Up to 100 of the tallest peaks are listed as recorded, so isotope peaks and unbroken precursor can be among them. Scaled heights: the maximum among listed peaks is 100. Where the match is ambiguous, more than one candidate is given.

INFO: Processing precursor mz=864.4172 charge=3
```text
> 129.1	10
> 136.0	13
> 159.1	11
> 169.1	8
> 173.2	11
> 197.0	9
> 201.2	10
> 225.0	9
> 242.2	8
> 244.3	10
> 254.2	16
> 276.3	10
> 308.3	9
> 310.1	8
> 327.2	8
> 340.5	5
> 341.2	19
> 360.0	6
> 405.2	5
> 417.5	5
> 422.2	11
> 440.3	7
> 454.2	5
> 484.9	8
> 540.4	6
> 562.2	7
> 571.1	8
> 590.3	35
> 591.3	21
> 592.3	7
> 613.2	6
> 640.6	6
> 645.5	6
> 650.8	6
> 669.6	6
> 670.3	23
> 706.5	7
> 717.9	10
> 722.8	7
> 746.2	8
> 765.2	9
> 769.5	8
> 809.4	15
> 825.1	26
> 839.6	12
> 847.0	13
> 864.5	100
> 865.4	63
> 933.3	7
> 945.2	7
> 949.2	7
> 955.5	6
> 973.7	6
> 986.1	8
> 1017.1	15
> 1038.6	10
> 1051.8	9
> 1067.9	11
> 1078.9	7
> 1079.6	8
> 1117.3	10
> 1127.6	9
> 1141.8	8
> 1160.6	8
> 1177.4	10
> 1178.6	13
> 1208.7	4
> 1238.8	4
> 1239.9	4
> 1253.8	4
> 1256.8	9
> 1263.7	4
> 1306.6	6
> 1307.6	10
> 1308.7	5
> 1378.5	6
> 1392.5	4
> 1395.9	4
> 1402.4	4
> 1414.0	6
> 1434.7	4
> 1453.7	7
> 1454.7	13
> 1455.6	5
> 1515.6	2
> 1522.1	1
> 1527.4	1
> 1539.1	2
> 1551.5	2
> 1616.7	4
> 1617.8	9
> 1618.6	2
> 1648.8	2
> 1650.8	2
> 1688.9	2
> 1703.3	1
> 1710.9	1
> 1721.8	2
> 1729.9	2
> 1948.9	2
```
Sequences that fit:
* GTLSVTSSELYFEVEEDDPAFKK (almost certain)
Elemental formula: C116H175N25O42; Calculated monoisotopic mass: 2590.2326 Da; Backbone bonds with an ion: 14 of 22; Residues whose order the peaks leave open: G1-T2, S8-E9, V14-E15, E16-D18, P19-A20, F21-K23
Peak labels: y1-H2O 129.1 | immonium Y 136.0 | b2 159.1 | b3-H2O 254.2 | b4-H2O 341.2 | y3-NH3 405.2 | y3 422.2 | b5-H2O 440.3 | y5 590.3 | y13++ 809.4 | y8 949.2 | y16++ 973.7 | y17++ 1017.1 | y18++ 1067.9 | y19++ 1117.3 | y20++ 1160.6 | y10 1177.4 | y11 1306.6 | y12 1453.7 | y13 1616.7 | y14 1729.9

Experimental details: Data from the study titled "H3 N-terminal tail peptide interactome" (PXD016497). Organism: Xenopus laevis. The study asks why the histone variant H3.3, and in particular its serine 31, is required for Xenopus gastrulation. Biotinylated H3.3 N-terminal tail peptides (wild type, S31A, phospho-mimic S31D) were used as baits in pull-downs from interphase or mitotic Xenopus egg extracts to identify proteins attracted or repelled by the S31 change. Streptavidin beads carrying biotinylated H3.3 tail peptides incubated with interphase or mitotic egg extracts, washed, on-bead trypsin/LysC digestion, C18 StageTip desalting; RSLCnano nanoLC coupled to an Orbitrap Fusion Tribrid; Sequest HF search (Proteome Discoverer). The digest was prepared with trypsin. The spectra were recorded with HCD fragmentation. Expect fragment mass errors of up to 0.5 m/z.